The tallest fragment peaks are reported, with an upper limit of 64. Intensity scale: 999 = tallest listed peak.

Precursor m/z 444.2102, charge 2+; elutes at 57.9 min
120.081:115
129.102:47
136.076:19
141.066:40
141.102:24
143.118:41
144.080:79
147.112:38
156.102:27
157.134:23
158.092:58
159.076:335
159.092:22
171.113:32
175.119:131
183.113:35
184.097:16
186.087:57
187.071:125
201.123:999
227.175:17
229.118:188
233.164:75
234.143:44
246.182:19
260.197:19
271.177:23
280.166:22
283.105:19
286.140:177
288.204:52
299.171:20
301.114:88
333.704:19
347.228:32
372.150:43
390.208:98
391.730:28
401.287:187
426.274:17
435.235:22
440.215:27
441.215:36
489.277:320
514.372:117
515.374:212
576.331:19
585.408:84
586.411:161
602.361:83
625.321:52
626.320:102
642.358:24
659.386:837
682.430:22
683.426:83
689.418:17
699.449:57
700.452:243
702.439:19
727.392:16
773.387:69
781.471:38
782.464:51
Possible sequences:
* DIFYDSK (80%)
* something else (20%)
Neutral mass: 886.406 Da
Interpreted peaks: a2 = 201.12; b2 = 229.12; Imm-F = 120.08; y1-H2O = 129.10; y2 = 234.14; y1 = 147.11; Imm-Y = 136.08
Another precursor seems to contribute: DANAIIIR (2+, m/z 443.26): y1 = 175.12; b2 = 187.07; y2 = 288.20; b3 = 301.11; b4 = 372.15; y3 = 401.29; y4 = 514.37; y5 = 585.41; y6 = 699.45

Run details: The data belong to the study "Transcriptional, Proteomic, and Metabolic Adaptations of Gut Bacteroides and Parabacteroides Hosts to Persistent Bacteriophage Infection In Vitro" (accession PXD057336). The digest was prepared with trypsin. Measured on Orbitrap Exploris 480 (HCD).